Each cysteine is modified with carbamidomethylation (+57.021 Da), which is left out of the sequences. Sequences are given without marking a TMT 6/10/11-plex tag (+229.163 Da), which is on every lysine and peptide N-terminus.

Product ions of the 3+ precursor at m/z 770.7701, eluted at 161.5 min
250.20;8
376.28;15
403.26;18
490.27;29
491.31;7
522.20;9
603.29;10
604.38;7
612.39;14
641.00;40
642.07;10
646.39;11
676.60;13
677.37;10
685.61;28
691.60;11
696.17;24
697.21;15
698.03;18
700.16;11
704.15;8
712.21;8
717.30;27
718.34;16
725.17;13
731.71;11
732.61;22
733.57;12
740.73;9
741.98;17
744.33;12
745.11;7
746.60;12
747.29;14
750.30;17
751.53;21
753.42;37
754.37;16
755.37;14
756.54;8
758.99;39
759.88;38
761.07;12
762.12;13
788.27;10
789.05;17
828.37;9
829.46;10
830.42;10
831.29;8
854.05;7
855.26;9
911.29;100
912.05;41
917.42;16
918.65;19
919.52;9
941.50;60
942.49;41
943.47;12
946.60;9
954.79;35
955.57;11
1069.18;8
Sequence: IIEENIPELLSLNLSNNR - good
Modified residues: only the fixed ones
Molecular formula: C98[13C]4H173N26[15N]O33
Calculated monoisotopic mass: 2309.2794 Da
Bond coverage: 9 of 17
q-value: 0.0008
Protein's organism: Homo sapiens
Observed mass: 2309.288 Da
Interpreted peaks:
250.20;8 <?>
376.28;15 <?>
403.26;18 <y3>
490.27;29 <y4>
491.31;7 <y4 M+1>
522.20;9 <?>
603.29;10 <y5>
604.38;7 <?>
612.39;14 <?>
641.00;40 <b9++>
642.07;10 <?>
646.39;11 <?>
676.60;13 <?>
677.37;10 <?>
685.61;28 <y12++>
691.60;11 <?>
696.17;24 <?>
697.21;15 <?>
698.03;18 <?>
700.16;11 <?>
704.15;8 <?>
712.21;8 <?>
717.30;27 <y6>
718.34;16 <y6 M+1>
725.17;13 <?>
731.71;11 <?>
732.61;22 <?>
733.57;12 <?>
740.73;9 <?>
741.98;17 <y13++>
744.33;12 <?>
745.11;7 <?>
746.60;12 <?>
747.29;14 <?>
750.30;17 <?>
751.53;21 <?>
753.42;37 <?>
754.37;16 <?>
755.37;14 <?>
756.54;8 <?>
758.99;39 <?>
759.88;38 <?>
761.07;12 <?>
762.12;13 <?>
788.27;10 <?>
789.05;17 <?>
828.37;9 <b5>
829.46;10 <?>
830.42;10 <y7>
831.29;8 <?>
854.05;7 <?>
855.26;9 <?>
911.29;100 <b14++>
912.05;41 <?>
917.42;16 <y8>
918.65;19 <?>
919.52;9 <?>
941.50;60 <b6>
942.49;41 <b6 M+1>
943.47;12 <?>
946.60;9 <?>
954.79;35 <b15++>
955.57;11 <?>
1069.18;8 <?>

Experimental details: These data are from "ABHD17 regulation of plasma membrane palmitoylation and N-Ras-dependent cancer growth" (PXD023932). Sample organism: Homo sapiens. Experimental condition: strain: OCI-AML3; material: cells. The enzyme used for digestion was trypsin. Precursor fragmentation: CID. Fragment masses are of low resolution, good to about 0.5 m/z.